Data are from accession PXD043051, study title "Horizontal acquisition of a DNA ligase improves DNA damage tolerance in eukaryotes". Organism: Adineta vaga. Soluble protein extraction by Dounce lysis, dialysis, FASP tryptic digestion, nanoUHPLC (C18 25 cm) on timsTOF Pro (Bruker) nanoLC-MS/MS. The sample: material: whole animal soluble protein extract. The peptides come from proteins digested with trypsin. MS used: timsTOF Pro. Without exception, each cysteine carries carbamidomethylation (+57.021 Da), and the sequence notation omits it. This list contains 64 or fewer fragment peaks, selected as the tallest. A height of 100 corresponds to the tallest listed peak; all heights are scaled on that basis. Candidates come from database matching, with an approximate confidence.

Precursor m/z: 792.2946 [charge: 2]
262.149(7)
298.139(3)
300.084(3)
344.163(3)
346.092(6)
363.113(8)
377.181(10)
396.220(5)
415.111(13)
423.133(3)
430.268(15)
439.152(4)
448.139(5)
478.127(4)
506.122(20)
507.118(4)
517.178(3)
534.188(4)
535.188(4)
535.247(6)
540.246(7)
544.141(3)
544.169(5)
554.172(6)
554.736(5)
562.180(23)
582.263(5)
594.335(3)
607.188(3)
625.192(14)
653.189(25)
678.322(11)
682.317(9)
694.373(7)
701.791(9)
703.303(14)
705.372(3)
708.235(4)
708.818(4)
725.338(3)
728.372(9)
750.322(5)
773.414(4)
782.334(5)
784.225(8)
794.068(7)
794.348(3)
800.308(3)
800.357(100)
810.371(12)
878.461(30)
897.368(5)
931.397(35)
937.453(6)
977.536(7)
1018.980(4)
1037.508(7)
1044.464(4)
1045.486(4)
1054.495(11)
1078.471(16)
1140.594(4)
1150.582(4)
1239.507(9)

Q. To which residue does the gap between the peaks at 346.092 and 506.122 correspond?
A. A residue mass of 160.031, that of cysteine (C) with carbamidomethylation, matches the observed gap of 160.030.

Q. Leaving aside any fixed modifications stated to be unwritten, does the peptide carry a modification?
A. No, nothing to report.

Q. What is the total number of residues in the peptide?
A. It contains 12 residues.

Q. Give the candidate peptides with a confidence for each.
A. DDDCFMPYYDSR - very strong, 99%

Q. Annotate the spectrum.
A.
ion	m/z
y2	262.15
b3	346.09
y3	377.18
int DCF	423.13
a4	478.13
b4	506.12
y4	540.25
int DCFM	554.17
a5	625.19
b5	653.19
y5	703.30
y6-H2O	782.33
b6	784.23
y6	800.36
y7	931.40
y8	1078.47
Apparently also in the isolation window: AMETLNIQFGSTDR (2+, m/z 791.88): y5 535.25, y6 682.32, y7 810.37, y9 1037.51, y10 1150.58